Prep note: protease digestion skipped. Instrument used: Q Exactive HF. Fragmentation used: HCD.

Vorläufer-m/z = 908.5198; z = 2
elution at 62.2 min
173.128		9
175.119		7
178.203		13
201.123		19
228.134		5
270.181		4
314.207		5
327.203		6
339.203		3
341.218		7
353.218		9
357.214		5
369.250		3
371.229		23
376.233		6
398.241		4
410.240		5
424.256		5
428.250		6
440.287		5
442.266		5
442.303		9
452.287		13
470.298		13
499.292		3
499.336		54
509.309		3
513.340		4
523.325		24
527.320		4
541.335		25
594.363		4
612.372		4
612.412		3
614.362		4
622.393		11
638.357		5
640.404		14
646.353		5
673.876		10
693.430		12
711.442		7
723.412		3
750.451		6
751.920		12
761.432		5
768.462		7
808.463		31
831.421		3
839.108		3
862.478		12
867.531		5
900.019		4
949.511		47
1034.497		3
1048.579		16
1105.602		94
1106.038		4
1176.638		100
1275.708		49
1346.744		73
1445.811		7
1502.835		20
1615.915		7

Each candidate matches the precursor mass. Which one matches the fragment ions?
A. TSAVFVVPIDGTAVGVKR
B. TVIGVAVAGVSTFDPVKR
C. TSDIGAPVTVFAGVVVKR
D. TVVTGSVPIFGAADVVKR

Which one? B, TVIGVAVAGVSTFDPVKR. Per candidate, the matched b and y ions number 1 for A, 28 for B, 1 for C and 4 for D.

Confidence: 0.99
What each peak is:
y1	175.119
y4	499.336
y5	614.362
y6	761.432
y7	862.478
y8	949.511
y9	1048.579
y10	1105.602
y11	1176.638
y12	1275.708
y12++	638.357
y13	1346.744
y13++	673.876
y14	1445.811
y14++	723.412
y15	1502.835
y15++	751.920
y16	1615.915
y16++	808.463
b2	201.123
b3	314.207
b4	371.229
b5	470.298
b6	541.335
b7	640.404
b8	711.442
b9	768.462
b10	867.531
b4-H2O	353.218
b5-H2O	452.287
b6-H2O	523.325
b7-H2O	622.393
b8-H2O	693.430
b9-H2O	750.451
a2	173.128
a5	442.303
a6	513.340
a7	612.412
GVA internal	228.134
VIG internal	270.181
GVAV internal	327.203
IGVA internal	341.218
VIGV internal	369.250